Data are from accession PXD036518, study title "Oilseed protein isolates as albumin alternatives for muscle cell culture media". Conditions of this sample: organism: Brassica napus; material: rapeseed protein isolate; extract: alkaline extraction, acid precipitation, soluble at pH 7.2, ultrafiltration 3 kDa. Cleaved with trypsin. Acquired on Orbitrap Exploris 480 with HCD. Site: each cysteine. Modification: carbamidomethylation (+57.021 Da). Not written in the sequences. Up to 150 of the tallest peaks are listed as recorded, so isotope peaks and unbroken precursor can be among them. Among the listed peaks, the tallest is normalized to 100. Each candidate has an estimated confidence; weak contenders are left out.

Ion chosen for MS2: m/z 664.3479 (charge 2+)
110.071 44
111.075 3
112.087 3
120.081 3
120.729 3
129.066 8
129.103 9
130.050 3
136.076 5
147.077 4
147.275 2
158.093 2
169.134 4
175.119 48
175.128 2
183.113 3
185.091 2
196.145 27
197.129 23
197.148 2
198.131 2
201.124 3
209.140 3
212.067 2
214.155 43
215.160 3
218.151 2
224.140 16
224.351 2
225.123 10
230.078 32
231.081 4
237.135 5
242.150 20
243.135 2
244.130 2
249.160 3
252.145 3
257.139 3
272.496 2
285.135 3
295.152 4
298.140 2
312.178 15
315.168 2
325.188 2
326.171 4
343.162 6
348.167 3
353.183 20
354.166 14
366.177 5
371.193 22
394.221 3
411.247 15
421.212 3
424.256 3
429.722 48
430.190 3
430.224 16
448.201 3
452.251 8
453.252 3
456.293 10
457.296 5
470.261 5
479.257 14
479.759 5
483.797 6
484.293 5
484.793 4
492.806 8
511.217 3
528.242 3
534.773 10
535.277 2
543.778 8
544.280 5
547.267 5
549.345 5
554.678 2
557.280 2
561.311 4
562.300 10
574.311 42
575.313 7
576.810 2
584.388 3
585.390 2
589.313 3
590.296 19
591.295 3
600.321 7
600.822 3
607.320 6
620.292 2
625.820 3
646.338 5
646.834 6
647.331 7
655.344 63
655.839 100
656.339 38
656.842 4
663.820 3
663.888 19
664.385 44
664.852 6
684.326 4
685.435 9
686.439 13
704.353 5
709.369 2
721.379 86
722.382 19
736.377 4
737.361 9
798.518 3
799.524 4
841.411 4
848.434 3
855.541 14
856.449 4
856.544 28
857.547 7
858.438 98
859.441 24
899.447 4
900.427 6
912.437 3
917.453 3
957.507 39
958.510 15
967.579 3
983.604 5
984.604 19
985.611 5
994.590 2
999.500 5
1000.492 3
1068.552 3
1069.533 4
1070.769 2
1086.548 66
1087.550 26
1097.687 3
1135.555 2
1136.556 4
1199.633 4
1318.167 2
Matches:
- QIEVHFYVHR, probability 0.99
Precursor mass error: -1.5 ppm
Intensity explained: 71%
Cleavages seen: 9 of 9
Observed mass: 1326.681 Da
Fragment ions:
| m/z | ion |
|---|---|
| 110.07 | imm. H |
| 111.08 | imm. H M+1 |
| 112.09 | imm. R-NH3 |
| 120.08 | imm. F |
| 136.08 | imm. Y |
| 158.09 | y(1)-NH3 |
| 175.12 | y(1) |
| 209.14 | internal VH-CO |
| 214.16 | a(2) |
| 215.16 | a(2) M+1 |
| 224.14 | b(2)-H2O |
| 225.12 | b(2)-NH3 |
| 237.14 | internal VH |
| 242.15 | b(2) |
| 243.14 | internal IE |
| 257.14 | internal HF-CO |
| 285.14 | internal HF |
| 295.15 | y(2)-NH3 |
| 312.18 | y(2) |
| 348.17 | internal EVH-H2O |
| 353.18 | b(3)-H2O |
| 354.17 | b(3)-NH3 |
| 366.18 | internal EVH |
| 371.19 | b(3) |
| 394.22 | y(3)-NH3 |
| 411.25 | y(3) |
| 421.21 | y(6)-NH3 2+ |
| 429.72 | y(6) 2+ |
| 430.22 | y(6) 2+ M+1 |
| 448.20 | internal HFY |
| 452.25 | b(4)-H2O |
| 453.25 | b(4)-H2O M+1 |
| 470.26 | b(4) |
| 479.26 | y(7) 2+ |
| 479.76 | y(7) 2+ M+1 |
| 534.77 | y(8)-H2O 2+ |
| 535.28 | y(8)-H2O 2+ M+1 |
| 543.78 | y(8) 2+ |
| 544.28 | y(8) 2+ M+1 |
| 547.27 | internal VHFY |
| 557.28 | y(4)-NH3 |
| 574.31 | y(4) |
| 575.31 | y(4) M+1 |
| 589.31 | b(5)-H2O |
| 590.30 | b(5)-NH3 |
| 591.30 | b(5)-NH3 M+1 |
| 600.32 | y(9) 2+ |
| 600.82 | y(9) 2+ M+1 |
| 607.32 | b(5) |
| 655.34 | precursor-H2O 2+ |
| 655.84 | precursor-NH3 2+ |
| 656.34 | precursor-NH3 2+ M+1 |
| 656.84 | precursor-NH3 2+ M+2 |
| 704.35 | y(5)-NH3 |
| 721.38 | y(5) |
| 722.38 | y(5) M+1 |
| 736.38 | b(6)-H2O |
| 737.36 | b(6)-NH3 |
| 841.41 | y(6)-NH3 |
| 858.44 | y(6) |
| 859.44 | y(6) M+1 |
| 899.45 | b(7)-H2O |
| 900.43 | b(7)-NH3 |
| 917.45 | b(7) |
| 957.51 | y(7) |
| 958.51 | y(7) M+1 |
| 999.50 | b(8)-NH3 |
| 1086.55 | y(8) |
| 1087.55 | y(8) M+1 |
| 1136.56 | b(9)-NH3 |
| 1199.63 | y(9) |